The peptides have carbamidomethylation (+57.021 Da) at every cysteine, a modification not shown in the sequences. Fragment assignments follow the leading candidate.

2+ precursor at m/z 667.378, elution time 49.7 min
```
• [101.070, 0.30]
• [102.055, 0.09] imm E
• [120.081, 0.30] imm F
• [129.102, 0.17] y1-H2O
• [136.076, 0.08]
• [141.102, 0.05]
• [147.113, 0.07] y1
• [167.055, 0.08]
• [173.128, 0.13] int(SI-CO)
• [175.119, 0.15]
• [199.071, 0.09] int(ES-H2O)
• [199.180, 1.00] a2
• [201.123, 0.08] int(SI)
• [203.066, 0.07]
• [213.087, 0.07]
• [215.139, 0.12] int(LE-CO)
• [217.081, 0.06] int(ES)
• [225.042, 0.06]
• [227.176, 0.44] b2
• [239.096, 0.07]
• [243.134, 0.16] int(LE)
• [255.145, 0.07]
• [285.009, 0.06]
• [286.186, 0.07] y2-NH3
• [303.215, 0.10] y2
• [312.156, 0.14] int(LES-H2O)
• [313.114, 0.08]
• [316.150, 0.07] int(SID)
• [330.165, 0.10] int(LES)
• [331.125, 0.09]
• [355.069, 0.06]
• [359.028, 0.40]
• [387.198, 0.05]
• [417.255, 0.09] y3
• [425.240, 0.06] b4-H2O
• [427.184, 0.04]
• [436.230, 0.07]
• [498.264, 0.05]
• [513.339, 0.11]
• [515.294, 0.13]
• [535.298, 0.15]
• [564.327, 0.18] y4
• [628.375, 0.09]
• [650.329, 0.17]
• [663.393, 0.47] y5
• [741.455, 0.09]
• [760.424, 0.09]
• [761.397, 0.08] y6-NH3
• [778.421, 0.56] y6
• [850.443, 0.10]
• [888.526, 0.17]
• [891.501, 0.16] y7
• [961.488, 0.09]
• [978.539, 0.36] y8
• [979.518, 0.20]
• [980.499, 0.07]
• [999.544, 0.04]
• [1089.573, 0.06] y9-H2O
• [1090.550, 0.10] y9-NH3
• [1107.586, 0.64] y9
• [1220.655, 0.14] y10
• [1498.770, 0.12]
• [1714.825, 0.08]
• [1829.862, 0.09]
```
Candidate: ILESIDVFNRK 0.99
Mods: none; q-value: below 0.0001

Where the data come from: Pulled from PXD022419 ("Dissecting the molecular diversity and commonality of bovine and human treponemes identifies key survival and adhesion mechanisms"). Sample conditions: material: cell pellet. The proteins underwent trypsin digestion. Spectra from Q Exactive.